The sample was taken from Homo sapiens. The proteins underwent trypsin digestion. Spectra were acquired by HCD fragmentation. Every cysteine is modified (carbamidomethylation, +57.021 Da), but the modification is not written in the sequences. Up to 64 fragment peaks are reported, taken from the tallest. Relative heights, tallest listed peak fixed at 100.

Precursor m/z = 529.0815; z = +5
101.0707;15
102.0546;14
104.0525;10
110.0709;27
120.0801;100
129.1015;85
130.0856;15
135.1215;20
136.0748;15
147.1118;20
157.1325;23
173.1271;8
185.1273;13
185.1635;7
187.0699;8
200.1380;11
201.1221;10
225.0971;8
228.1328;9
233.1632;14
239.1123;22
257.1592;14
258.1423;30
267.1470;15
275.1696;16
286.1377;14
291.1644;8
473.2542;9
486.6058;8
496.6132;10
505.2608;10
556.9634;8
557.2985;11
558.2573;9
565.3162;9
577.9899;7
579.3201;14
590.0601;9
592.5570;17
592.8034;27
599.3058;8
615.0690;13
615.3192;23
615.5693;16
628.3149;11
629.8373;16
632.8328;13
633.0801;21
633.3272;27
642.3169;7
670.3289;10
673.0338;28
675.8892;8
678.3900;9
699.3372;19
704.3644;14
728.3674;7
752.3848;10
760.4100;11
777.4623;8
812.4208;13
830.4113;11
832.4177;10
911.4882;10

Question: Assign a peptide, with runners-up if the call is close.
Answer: {"LAKERQEAEEAKEALLQASRDQK": 0.99}

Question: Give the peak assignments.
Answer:
129.1015: y1-H2O
258.1423: y2-NH3
633.3272: y5
157.1325: a2
615.3192: y5-H2O
147.1118: y1
275.1696: y2
629.8373: y11++
101.0707: imm Q
130.0856: y1-NH3
257.1592: y2-H2O
102.0546: imm E
704.3644: y6
185.1273: b2
628.3149: b11++
832.4177: y7
473.2542: y8++
565.3162: y10++
486.6058: y13+++

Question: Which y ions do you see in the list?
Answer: y1, y2, y5, y6, y7, y8, y10, y11 and y13.